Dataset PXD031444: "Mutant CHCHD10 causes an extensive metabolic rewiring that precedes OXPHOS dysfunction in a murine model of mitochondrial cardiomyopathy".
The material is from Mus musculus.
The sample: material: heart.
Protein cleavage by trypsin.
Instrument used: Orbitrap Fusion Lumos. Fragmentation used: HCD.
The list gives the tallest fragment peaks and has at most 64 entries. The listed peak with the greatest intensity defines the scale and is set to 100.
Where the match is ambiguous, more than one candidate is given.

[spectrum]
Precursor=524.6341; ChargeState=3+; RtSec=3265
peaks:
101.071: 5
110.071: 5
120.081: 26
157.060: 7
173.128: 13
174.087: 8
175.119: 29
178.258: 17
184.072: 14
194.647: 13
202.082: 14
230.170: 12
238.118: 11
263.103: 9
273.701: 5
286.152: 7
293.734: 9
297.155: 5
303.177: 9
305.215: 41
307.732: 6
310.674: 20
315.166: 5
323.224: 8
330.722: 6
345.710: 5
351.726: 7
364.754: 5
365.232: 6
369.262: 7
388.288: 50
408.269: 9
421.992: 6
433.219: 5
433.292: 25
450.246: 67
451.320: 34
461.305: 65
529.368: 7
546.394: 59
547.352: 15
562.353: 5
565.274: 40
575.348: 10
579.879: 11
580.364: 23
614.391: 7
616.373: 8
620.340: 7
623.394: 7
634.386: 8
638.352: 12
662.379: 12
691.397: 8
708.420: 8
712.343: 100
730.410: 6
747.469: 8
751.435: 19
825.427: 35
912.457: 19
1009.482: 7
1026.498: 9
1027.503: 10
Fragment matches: 101.071 [Imm-Q] | 120.081 [Imm-F] | 174.087 [internal-NS-CO] | 175.119 [y1] | 184.072 [internal-NS-H2O] | 202.082 [internal-NS] | 263.103 [internal-FD] | 273.701 [b2^2+] | 286.152 [y2-NH3] | 297.155 [internal-NSL-H2O] | 303.177 [y2] | 305.215 [cleaved tag] | 315.166 [internal-NSL] | 330.722 [b3^2+] | 365.232 [b4-H2O^2+] | 433.219 [y3-NH3] | 450.246 [y3] | 529.368 [b2-NH3] | 546.394 [b2] | 547.352 [internal-K(tmtpro)N] | 565.274 [y4] | 616.373 [internal-K(tmtpro)NS-H2O] | 634.386 [internal-K(tmtpro)NS] | 712.343 [y5] | 747.469 [b4] | 825.427 [y6] | 912.457 [y7] | 1009.482 [y8-NH3] | 1026.498 [y8] | 1027.503 [y8 isotope]
Top hit: LK(tmtpro)NSLFDFQR [almost certain, 99%]
Bonds covered: 8 of 9; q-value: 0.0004; Source protein: Fibrinogen alpha chain (Fga, E9PV24); Protein positions: 89-98; Neutral mass: 1570.880 Da